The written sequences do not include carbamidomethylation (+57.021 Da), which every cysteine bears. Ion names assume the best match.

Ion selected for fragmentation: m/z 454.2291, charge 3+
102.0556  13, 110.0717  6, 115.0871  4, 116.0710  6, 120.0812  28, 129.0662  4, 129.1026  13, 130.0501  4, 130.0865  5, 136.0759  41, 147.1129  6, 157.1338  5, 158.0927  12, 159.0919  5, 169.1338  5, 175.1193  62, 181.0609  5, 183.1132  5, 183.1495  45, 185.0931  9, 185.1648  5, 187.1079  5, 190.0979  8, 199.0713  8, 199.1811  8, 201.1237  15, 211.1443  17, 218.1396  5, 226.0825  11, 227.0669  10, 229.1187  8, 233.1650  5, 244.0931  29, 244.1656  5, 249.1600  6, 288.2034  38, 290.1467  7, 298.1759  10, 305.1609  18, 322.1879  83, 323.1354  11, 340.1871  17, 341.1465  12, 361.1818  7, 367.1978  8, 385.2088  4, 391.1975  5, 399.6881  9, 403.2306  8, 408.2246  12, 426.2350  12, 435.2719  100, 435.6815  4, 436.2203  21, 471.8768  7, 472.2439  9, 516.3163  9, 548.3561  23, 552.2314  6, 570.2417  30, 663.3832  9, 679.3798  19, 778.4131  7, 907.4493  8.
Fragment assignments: 435.2719 is y3; 322.1879 is y2; 175.1193 is y1; 183.1495 is int. PI-CO; 570.2417 is int. PIEDD; 244.0931 is b2; 120.0812 is Imm-F; 548.3561 is y4; 436.2203 is b4-H2O; 305.1609 is y2-NH3; 340.1871 is int. PIE; 211.1443 is int. PI; 201.1237 is int. DL-CO; 102.0556 is a1; 158.0927 is y1-NH3; 341.1465 is b3; 323.1354 is b3-H2O; 226.0825 is b2-H2O; 227.0669 is b2-NH3; 663.3832 is y5; 907.4493 is y7; 229.1187 is int. DL; 778.4131 is y6; 218.1396 is y3²⁺
Sequences that fit:
* ENPIEDDLIFR (0.99)
Mods: none
Formula: C60H93N15O21
Calculated monoisotopic mass: 1359.6670 Da
Mass error: -1.2 ppm
Share of listed intensity explained: 63%
Source protein: Tripartite motif-containing protein 2 (TRIM2, Q9C040)
Protein positions: 465-475
Taxon: Homo sapiens
Order not fixed by the main ion series: E1-N2

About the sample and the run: The sample was taken from Homo sapiens. Sample details: material: bladder tissue; method: LC-MS/MS, Q Exactive HF. The peptides come from proteins digested with trypsin. The spectra were recorded with HCD fragmentation.